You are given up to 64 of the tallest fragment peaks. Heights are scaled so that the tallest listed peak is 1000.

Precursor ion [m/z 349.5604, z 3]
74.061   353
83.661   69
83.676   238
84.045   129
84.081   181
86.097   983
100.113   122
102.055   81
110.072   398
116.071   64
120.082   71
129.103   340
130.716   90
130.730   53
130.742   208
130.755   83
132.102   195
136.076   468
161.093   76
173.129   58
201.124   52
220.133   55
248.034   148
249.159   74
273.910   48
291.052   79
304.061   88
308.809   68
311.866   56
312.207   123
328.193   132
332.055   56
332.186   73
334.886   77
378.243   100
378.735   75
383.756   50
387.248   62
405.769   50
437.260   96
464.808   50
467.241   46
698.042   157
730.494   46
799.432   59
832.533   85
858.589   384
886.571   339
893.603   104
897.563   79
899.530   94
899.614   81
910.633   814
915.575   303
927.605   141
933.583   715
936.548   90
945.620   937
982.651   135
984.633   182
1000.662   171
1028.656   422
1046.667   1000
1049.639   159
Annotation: 132.102: y1 +L; 730.494: y6; 858.589: y7 +K; 945.620: y8 +S; 915.575: b8; 201.124: y2-18; 927.605: y8-18; 405.769: b7-18^2+; 897.563: b8-18; 74.061: a1; 161.093: a2; 1046.667: parent; 84.081: immonium K-17; 86.097: immonium L/I
Likeliest peptide: TSKKRKVSL (95%)
PTMs: none
Elemental formula: C45H87N15O13
Bond coverage: 4 of 8
Species: Homo sapiens
Precursor neutral mass: 1045.659 Da

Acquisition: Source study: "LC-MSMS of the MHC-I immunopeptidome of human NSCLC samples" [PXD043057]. This one is from Homo sapiens. Recorded for this sample: material: lung tumor tissue; clinical group: non-small cell lung carcinoma; extract: MHC class I immunoprecipitation (W6/32), eluted peptides. Which protease was used? None; the peptides were measured undigested. Acquisition instrument: orbitrap.